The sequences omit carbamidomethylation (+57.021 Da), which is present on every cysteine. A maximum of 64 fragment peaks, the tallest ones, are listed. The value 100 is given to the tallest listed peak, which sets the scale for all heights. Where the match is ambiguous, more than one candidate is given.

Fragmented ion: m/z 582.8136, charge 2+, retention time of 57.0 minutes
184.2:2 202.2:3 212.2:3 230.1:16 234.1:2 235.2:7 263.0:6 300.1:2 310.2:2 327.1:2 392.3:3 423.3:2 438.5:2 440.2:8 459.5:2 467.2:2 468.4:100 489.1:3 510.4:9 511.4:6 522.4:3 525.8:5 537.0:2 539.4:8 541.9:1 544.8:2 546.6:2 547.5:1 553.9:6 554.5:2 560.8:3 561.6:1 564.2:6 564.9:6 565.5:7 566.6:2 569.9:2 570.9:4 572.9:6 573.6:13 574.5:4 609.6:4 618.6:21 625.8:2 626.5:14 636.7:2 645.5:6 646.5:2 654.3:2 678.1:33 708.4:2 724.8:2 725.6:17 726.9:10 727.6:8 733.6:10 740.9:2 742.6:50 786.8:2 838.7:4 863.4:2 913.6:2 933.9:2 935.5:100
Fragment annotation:
626.5  y6
838.7  y8
935.5  y9
468.4  y9(2+)
230.1  b2
539.4  b5
654.3  b6
212.2  b2-H2O
522.4  b5-NH3
202.2  a2
440.2  b4 or y4
725.6  y7 or b7
573.6  precursor-H2O(2+)
Hits:
1. NDPIVDASLSK[Label:13C(6)] [high]
Modified residues: a heavy SILAC label on K11
Chemical formula: C43[13C]6H83N13O19
From protein: EH domain-containing and endocytosis protein 1 (EDE1, P34216)
Location: 1319-1329
Order not shown by the fragments: N1-D2, I4-V5, A7-K11

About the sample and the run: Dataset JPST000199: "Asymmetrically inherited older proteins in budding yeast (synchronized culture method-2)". The sample was sourced from Saccharomyces cerevisiae. The sample: run type: fraction series; material: mother cells; time: one synchronized cell cycle from virgin G1 cells; fraction: 2. The enzyme used for digestion was trypsin. The instrument was LTQ Orbitrap. Fragment masses are of low resolution, good to about 0.5 m/z.